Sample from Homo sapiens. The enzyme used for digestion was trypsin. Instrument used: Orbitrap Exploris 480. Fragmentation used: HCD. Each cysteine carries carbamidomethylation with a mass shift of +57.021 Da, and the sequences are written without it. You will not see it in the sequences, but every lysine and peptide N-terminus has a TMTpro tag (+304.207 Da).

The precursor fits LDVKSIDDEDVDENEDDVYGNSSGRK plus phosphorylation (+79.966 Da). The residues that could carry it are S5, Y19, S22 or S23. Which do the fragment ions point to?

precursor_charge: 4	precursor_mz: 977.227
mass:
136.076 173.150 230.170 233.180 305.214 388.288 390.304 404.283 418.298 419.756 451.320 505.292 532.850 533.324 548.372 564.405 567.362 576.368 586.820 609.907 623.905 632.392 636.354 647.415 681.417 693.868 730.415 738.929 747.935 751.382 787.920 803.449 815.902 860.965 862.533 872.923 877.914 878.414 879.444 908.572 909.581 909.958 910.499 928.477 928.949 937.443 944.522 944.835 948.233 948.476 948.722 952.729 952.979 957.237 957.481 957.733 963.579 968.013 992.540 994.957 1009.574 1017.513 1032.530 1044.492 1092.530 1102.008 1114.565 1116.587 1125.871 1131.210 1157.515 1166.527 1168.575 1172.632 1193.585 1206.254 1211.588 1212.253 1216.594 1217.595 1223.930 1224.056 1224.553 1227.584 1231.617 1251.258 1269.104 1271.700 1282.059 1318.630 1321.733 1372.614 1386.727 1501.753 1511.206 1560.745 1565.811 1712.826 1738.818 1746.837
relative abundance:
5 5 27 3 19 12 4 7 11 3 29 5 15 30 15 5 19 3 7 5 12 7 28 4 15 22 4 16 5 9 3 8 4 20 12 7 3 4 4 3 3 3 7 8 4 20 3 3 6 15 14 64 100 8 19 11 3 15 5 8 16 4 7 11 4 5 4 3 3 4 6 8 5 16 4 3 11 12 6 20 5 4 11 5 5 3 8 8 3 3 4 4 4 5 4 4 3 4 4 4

It is S5, and not Y19, that fits y9^2+ at 636.354, y10^2+ at 693.868 and y14^2+ at 937.443. Supporting ion data: y9^2+ at 636.354, y10^2+ at 693.868 and y14^2+ at 937.443. Fit: S5, not S22. What is seen for y9^2+ at 636.354, y10^2+ at 693.868 and y14^2+ at 937.443 fits S5 and does not fit S23. Answer: S5 (LDVKS(ph)IDDEDVDENEDDVYGNSSGRK).

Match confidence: 99%
Peak identities: 451.320 y1; 419.756 y5^2+; 1009.574 y7; 505.292 y7^2+; 1172.632 y8; 586.820 y8^2+; 1271.700 y9; 636.354 y9^2+; 1386.727 y10; 693.868 y10^2+; 1501.753 y11; 751.382 y11^2+; 815.902 y12^2+; 872.923 y13^2+; 937.443 y14^2+; 994.957 y15^2+; 1044.492 y16^2+; 1102.008 y17^2+; 1166.527 y18^2+; 418.298 b1; 533.324 b2; 632.392 b3; 532.850 b4^2+; 787.920 b8^2+; 909.958 b10^2+; 647.415 y3-NH3; 992.540 y7-NH3; 1157.515 y18-H2O^2+; 1372.614 y22-H3PO4^2+; 567.362 b5-H3PO4^2+; 623.905 b6-H3PO4^2+; 681.417 b7-H3PO4^2+; 738.929 b8-H3PO4^2+; 803.449 b9-H3PO4^2+; 860.965 b10-H3PO4^2+; 910.499 b11-H3PO4^2+; 968.013 b12-H3PO4^2+; 1032.530 b13-H3PO4^2+; 1211.588 b16-H3PO4^2+; 1269.104 b17-H3PO4^2+; 1318.630 b18-H3PO4^2+; 390.304 a1; 952.729 precursor-H3PO4^4+; 136.076 immonium Y; 305.214 cleaved tag; 952.979 precursor-H3PO4^4+ M+1